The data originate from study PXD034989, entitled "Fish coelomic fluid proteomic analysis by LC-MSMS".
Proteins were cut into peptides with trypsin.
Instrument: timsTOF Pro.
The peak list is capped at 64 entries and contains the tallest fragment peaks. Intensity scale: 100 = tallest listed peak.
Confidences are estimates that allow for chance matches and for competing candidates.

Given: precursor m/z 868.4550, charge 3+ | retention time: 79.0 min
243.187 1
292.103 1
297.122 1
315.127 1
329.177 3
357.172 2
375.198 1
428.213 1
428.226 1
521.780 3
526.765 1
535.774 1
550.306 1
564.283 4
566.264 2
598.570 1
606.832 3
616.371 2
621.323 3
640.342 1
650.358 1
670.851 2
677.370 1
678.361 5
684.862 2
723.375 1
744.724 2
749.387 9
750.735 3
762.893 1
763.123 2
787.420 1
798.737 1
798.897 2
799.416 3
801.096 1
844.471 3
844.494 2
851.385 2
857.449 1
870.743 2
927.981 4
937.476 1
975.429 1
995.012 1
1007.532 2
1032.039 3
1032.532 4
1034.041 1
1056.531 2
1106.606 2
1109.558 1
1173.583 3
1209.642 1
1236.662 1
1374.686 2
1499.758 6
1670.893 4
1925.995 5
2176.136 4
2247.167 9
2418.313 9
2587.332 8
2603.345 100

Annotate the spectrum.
[(616.371, "y5"), (844.471, "y7 +LD"), (1007.532, "y8 +Y"), (1106.606, "y9 +V"), (1670.893, "y14"), (927.981, "y16^2 +PS"), (1925.995, "y17 +A"), (1032.039, "y18^2 +H"), (2176.136, "y19 +L"), (2247.167, "y20 +A"), (787.420, "y21^3 +I"), (357.172, "b4"), (428.213, "b5 +A"), (678.361, "b7 +LH"), (749.387, "b8 +A"), (375.198, "b8^2"), (535.774, "b11^2 +PSH"), (564.283, "b12^2 +G"), (684.862, "b14^2 +LQ"), (798.897, "b16^2 +EV"), (526.765, "b11-H2O^2"), (1109.558, "b12-H2O"), (650.358, "a7"), (2603.345, "prec"), (1032.532, "y18^2+i")]

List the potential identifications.
GEGIALHAPSHGLQEVYLDLNELK
Conf.: 99%